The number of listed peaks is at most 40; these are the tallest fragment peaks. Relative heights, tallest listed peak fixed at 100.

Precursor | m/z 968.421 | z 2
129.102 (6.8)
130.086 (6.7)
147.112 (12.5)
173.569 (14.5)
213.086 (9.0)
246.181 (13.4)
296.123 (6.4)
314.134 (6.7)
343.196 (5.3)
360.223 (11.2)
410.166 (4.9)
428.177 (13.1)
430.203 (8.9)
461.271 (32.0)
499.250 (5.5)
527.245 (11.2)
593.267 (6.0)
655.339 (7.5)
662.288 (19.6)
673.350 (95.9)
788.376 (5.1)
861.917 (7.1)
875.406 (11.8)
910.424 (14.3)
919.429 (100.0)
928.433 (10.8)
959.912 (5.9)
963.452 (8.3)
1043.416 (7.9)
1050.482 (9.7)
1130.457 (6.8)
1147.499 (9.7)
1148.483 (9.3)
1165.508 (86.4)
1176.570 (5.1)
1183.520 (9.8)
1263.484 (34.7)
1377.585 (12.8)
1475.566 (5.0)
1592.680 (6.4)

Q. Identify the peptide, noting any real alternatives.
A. DASRYS(+79.97)STISDPDTNVK (confidence 90%)

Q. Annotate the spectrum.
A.
919.43 → precursor-H3PO4 2+
673.35 → y6
1165.51 → b11-H3PO4
1263.48 → b11
461.27 → y4
662.29 → b6-H3PO4
246.18 → y2
428.18 → internal PDTN
1377.59 → b13-H3PO4
147.11 → y1
875.41 → y8
527.25 → internal PDTNV
360.22 → y3
1050.48 → b10-H3PO4
213.09 → internal DP
430.20 → b4
963.45 → b9-H3PO4
1043.42 → b9-H2O
655.34 → y6-H2O
861.92 → y16-H3PO4 2+
1130.46 → b10-H2O
129.10 → y1-H2O
314.13 → internal PDT
130.09 → y1-NH3
1592.68 → b15-H3PO4
296.12 → internal PDT-H2O
593.27 → b5
959.91 → precursor-NH3 2+
343.20 → y3-NH3
788.38 → y7
1176.57 → y11
1475.57 → b13

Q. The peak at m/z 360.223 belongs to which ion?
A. m/z: 360.223 | Ion: y3 | Description: the last 3 residues (NVK), charge 1+

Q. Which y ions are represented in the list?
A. y1, y2, y3, y4, y6, y7, y8 and y11.

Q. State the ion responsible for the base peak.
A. The peak at m/z 919.429 belongs to precursor-H3PO4 2+, i.e. the whole peptide after loss of phosphoric acid.